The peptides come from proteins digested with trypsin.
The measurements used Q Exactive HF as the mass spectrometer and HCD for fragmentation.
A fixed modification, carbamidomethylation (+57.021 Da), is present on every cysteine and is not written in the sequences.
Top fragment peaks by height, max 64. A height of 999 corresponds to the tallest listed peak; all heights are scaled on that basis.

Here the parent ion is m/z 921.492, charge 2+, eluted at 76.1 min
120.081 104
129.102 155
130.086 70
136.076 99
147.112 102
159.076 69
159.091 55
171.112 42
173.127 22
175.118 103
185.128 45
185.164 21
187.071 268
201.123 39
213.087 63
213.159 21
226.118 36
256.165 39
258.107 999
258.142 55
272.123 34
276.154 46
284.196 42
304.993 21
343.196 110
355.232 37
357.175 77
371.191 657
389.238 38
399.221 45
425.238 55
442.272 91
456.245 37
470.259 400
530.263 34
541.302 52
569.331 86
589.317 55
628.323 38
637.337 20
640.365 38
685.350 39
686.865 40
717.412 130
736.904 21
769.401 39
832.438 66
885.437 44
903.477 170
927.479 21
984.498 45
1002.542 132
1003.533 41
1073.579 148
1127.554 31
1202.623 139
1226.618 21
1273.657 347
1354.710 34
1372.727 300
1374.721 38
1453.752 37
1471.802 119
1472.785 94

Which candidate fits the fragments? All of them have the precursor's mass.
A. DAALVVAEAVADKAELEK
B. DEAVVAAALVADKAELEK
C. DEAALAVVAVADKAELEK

A, sequence DAALVVAEAVADKAELEK. Matched b and y fragment ions: 23 for A, 9 for B and 11 for C.

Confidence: secure, 99%
Ions assigned: {"129.102": "y(1)-H2O", "130.086": "y(1)-NH3", "147.112": "y(1)", "159.076": "a(2)", "171.112": "internal-VA", "185.128": "internal-AL", "185.164": "internal-LV-CO", "187.071": "b(2)", "213.159": "internal-LV", "256.165": "internal-AAL", "258.107": "b(3)", "258.142": "y(2)-H2O", "272.123": "internal-AEA", "276.154": "y(2)", "284.196": "internal-ALV", "343.196": "a(4)", "355.232": "internal-AALV", "357.175": "internal-AVAD", "371.191": "b(4)", "389.238": "y(3)", "399.221": "internal-VVAE", "470.259": "b(5)", "569.331": "b(6)", "589.317": "y(5)", "628.323": "y(12)-H2O++", "637.337": "y(12)++", "640.365": "b(7)", "686.865": "y(13)++", "717.412": "y(6)", "769.401": "b(8)", "832.438": "y(7)", "903.477": "y(8)", "1002.542": "y(9)", "1073.579": "y(10)", "1202.623": "y(11)", "1273.657": "y(12)", "1354.710": "y(13)-H2O", "1372.727": "y(13)", "1453.752": "b(15)", "1471.802": "y(14)"}